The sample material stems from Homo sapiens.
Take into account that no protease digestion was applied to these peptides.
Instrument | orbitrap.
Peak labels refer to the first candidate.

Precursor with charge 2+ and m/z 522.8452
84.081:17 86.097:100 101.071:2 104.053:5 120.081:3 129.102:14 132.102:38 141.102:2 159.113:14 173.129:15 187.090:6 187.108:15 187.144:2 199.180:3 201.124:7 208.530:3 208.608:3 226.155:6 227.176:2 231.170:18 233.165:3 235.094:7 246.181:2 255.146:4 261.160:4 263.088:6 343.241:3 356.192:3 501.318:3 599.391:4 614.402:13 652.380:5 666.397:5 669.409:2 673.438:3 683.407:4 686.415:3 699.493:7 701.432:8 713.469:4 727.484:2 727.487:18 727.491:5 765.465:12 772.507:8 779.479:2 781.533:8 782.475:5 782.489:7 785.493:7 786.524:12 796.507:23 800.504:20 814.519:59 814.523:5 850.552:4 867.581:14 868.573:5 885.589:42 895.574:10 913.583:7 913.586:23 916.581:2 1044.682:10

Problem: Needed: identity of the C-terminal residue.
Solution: Leucine or isoleucine, written L/I.

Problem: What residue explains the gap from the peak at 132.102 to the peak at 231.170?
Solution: Gap of 99.068 observed, consistent with residue mass 99.068 for valine (V).

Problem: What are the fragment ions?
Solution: imm K-NH3 84.081; imm L/I 86.097; imm F 120.081; y1 132.102; internal SV-CO 159.113; internal LS-CO 173.129; internal SV 187.108; internal IL-CO 199.180; internal LS 201.124; b2 226.155; internal IL 227.176; y2 231.170; internal FI-CO 233.165; internal FI 261.160; b4 501.318; internal PKFIL 599.391; b5 614.402; a6 699.493; b6 727.487; a7 786.524; b7-H2O 796.507; b7 814.519; a8 885.589; b8-H2O 895.574; b8 913.586; y8 916.581; precursor 1044.682

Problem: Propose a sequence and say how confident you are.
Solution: KPKFILSVL
Match confidence: 99%

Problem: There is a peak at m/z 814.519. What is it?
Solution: The ion b7 accounts for m/z 814.519: the first 7 residues (KPKFILS), charge 1+.

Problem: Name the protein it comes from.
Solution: Dolichyl pyrophosphate Glc1Man9GlcNAc2 alpha-1,3-glucosyltransferase (ALG8, Q9BVK2), residues 140 to 148.

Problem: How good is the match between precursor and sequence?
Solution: A theoretical m/z of 522.8444 puts the error at +1.5 ppm.